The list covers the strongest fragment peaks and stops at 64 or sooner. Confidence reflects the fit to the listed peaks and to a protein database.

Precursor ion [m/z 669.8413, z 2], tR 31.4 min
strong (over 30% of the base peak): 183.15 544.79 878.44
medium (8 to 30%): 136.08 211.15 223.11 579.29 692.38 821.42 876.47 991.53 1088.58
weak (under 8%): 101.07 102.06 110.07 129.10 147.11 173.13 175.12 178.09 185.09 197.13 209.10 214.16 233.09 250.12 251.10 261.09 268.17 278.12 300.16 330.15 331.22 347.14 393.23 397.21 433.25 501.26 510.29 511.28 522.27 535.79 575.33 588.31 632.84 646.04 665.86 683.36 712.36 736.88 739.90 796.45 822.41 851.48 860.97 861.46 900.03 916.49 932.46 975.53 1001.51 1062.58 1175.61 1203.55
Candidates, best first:
1. YSPIGELGEFAR | 99%
Chemical formula: C61H91N15O19
Share of listed intensity explained: 73%
Backbone bonds with an ion: 10 of 11
Species: Acididesulfobacillus acetoxydans
Residues the ladder does not order: F10-A11
What each peak is: 175.12 is y1 +R, 393.23 is y3 +FA, 522.27 is y4 +E, 579.29 is y5 +G, 692.38 is y6 +L, 821.42 is y7 +E, 878.44 is y8 +G, 991.53 is y9 +I, 1088.58 is y10 +P, 544.79 is y10^2, 1175.61 is y11 +S, 588.31 is y11^2, 251.10 is b2 +YS, 535.79 is y10-18^2, 233.09 is b2-18, 330.15 is b3-18, 223.11 is a2, 183.15 is internal PI-28, 185.09 is internal SP, 211.15 is internal PI, 268.17 is internal PIG, 300.16 is internal IGE, 397.21 is internal PIGE, 510.29 is internal PIGEL, 102.06 is imm(E), 136.08 is imm(Y)

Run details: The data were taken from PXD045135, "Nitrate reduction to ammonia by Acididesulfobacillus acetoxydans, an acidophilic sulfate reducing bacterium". The sample was prepared from Acididesulfobacillus acetoxydans. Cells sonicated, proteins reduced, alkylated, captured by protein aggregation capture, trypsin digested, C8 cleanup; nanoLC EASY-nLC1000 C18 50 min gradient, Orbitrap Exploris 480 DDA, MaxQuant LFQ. The sample: strain: DSM 29876; material: cells; medium: anoxic basal medium with glycerol and yeast extract; time: mid-exponential phase; treatment: nitrate as electron acceptor (20 mM nitrate). Cleaved with trypsin. Acquired on Orbitrap Exploris 480 with HCD.